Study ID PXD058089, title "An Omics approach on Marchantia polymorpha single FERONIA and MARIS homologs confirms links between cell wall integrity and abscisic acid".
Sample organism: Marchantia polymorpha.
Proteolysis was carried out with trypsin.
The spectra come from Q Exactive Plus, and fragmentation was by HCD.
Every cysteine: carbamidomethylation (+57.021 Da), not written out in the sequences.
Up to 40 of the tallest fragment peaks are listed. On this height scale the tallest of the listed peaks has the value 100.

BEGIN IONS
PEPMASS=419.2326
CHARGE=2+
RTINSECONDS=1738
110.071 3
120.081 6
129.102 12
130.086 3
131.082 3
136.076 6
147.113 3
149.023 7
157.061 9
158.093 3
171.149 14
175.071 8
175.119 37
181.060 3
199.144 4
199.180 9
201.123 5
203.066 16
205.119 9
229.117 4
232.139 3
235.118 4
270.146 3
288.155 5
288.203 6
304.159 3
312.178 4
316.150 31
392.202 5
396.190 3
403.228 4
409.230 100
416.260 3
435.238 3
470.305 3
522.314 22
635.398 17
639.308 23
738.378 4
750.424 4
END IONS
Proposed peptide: SDLLPHR
Confidence: firm
Bonds covered: 6 of 6
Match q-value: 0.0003
From protein: NAD-dependent epimerase/dehydratase domain-containing protein (AXG93_3822s1230, A0A176WJZ0)
Taxon: Marchantia polymorpha
Residues the ladder does not order: none
Peak assignments: 110.071 is immonium H; 158.093 is y1-NH3+; 175.071 is a2+; 175.119 is y1+; 201.123 is internal-DL-CO; 203.066 is b2+; 229.117 is internal-DL; 235.118 is internal-PH; 288.155 is a3+; 312.178 is y2+; 316.150 is b3+; 392.202 is y3-NH3+; 409.230 is y3+; 522.314 is y4+; 635.398 is y5+; 750.424 is y6+